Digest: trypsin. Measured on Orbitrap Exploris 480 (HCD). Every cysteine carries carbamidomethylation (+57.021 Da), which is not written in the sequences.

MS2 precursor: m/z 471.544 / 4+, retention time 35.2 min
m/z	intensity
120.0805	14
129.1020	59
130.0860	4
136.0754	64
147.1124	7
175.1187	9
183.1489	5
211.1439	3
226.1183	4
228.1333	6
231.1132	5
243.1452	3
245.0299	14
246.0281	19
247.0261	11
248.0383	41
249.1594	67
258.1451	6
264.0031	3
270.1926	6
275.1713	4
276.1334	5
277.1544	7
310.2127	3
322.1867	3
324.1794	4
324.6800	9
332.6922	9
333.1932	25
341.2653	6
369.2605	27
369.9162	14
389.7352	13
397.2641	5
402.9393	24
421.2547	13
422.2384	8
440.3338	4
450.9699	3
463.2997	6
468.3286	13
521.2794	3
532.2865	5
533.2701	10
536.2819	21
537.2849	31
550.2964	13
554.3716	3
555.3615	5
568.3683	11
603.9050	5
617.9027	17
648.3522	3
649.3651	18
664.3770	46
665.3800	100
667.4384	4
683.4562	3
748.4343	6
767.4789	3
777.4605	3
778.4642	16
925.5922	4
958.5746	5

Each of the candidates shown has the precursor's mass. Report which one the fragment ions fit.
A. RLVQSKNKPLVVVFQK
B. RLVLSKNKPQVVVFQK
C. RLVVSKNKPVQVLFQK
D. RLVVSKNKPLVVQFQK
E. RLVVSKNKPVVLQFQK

Option: D; peptide: RLVVSKNKPLVVQFQK. Matched b and y ions stand at 6 for A, 5 for B, 11 for C, 17 for D and 13 for E.

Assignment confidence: 0.99
Fragment annotation:
y1-18 129.1020
b3 369.2605
y5 649.3651
b11^2+ 617.9027
Imm-F 120.0805
b4 468.3286
y4 550.2964
b10^2+ 568.3683
y4-17 533.2701
y3 422.2384
y1 147.1124
y2-17 258.1451
y6 748.4343
a3 341.2653
b8^2+ 463.2997
b2 270.1926
b5 555.3615
y8 958.5746
y4-18 532.2865
a4 440.3338
y1-17 130.0860
b12^2+ 667.4384
y2 275.1713
b8 925.5922
int. PLV 310.2127
b6 683.4562